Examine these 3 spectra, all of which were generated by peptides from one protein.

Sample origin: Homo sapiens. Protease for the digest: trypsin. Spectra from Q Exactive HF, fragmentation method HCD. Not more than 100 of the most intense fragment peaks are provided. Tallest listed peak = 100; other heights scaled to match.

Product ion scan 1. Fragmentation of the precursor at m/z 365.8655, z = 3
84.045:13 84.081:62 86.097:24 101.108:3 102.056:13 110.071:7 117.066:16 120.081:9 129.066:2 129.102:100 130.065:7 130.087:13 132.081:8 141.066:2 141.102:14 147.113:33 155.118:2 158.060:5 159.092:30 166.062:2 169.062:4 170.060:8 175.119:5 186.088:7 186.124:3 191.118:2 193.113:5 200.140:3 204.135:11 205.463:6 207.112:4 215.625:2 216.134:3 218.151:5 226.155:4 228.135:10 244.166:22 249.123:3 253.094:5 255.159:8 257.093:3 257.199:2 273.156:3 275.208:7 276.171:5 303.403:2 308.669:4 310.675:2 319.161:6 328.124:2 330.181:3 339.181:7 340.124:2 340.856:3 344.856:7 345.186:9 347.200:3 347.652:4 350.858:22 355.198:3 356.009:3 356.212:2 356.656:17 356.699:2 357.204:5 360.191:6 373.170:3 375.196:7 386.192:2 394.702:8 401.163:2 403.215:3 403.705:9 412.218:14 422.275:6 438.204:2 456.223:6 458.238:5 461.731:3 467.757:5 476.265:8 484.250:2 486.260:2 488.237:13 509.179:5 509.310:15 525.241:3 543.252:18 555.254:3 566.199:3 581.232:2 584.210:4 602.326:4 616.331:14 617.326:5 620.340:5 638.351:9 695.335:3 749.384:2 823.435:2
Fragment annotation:
147.113  y_1
275.208  y_2
422.275  y_3
509.310  y_4
255.159  y_4^2
638.351  y_5
823.435  y_7
412.218  y_7^2
476.265  y_8^2
273.156  b_2
330.181  b_3
458.238  b_4
129.102  y_1-H2O
130.087  y_1-NH3
257.199  y_2-H2O
620.340  y_5-H2O
310.675  y_5-H2O^2
749.384  y_6-NH3
375.196  y_6-NH3^2
403.215  y_7-H2O^2
403.705  y_7-NH3^2
467.757  y_8-NH3^2
117.066  a_1
360.191  prec-NH3^3
84.045  Imm-E-H2O
84.081  Imm-K-NH3
101.108  Imm-K
102.056  Imm-E
120.081  Imm-F
Top candidate: [Carbamidomethyl]-SKGQESFKK (high)

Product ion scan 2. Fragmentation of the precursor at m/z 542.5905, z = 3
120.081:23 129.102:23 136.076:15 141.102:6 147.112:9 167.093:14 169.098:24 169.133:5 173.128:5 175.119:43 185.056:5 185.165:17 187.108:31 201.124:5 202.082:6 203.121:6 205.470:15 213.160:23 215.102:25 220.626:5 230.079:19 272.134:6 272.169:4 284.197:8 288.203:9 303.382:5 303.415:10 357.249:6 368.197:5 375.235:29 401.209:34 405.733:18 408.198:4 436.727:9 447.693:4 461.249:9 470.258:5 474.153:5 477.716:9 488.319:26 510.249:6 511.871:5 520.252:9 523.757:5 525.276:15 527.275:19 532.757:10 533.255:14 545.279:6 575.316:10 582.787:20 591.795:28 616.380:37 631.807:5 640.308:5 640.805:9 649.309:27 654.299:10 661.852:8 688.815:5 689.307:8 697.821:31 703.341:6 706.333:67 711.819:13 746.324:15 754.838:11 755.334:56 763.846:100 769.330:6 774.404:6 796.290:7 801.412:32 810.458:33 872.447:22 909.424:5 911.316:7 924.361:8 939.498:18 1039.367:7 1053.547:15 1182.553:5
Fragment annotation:
175.119  y_1
288.203  y_2
375.235  y_3
488.319  y_4
616.380  y_5
810.458  y_6
405.733  y_6^2
939.498  y_7
470.258  y_7^2
1053.547  y_8
527.275  y_8^2
591.795  y_9^2
649.309  y_10^2
706.333  y_11^2
763.846  y_12^2
215.102  b_2
461.249  y_7-H2O^2
582.787  y_9-H2O^2
640.308  y_10-H2O^2
697.821  y_11-NH3^2
754.838  y_12-H2O^2
755.334  y_12-NH3^2
187.108  a_2
173.128  internal-LS-CO
201.124  internal-LS
202.082  internal-DN-CO
230.079  internal-DN
Top candidate: VDNDENEH[Carbamidomethyl]QLSLR (high)

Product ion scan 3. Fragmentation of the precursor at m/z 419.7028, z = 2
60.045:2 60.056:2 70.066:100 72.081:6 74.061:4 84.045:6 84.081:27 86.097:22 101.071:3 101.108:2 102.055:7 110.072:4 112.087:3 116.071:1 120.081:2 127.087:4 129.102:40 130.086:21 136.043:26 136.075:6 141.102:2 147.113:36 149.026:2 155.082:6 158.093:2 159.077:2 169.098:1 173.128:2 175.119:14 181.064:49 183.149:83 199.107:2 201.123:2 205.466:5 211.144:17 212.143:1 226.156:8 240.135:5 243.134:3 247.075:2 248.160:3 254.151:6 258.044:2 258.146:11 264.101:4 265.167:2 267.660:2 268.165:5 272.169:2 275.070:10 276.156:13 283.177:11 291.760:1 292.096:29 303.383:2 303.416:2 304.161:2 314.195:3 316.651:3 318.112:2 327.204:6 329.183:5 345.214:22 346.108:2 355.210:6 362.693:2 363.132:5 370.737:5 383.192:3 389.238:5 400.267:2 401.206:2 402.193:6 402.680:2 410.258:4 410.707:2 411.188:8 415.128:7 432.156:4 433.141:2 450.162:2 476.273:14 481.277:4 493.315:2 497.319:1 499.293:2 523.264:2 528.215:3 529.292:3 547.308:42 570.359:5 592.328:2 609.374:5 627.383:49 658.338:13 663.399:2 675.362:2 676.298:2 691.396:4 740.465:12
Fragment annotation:
147.113  y_1
276.156  y_2
389.238  y_3
476.273  y_4
547.308  y_5
675.362  y_6
292.096  b_2
363.132  b_3
450.162  b_4
129.102  y_1-H2O
130.086  y_1-NH3
258.146  y_2-H2O
529.292  y_5-H2O
658.338  y_6-NH3
329.183  y_6-H2O^2
275.070  b_2-NH3
346.108  b_3-NH3
432.156  b_4-H2O
433.141  b_4-NH3
136.043  a_1
264.101  a_2
411.188  prec-NH3^2
401.206  internal-ASIE
60.045  Imm-S
84.045  Imm-E-H2O
84.081  Imm-K-NH3
86.097  Imm-L/I
101.071  Imm-Q
101.108  Imm-K
102.055  Imm-E
Top candidate: M[Dioxidation]QASIEK (high)

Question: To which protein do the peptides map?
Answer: Nucleophosmin (NPM1, P06748).

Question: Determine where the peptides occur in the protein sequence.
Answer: VDNDENEHQLSLR (33-45), SKGQESFKK (222-230), MQASIEK (251-257).

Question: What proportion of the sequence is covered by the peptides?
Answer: The protein has 294 residues and they cover 29 of them (10%).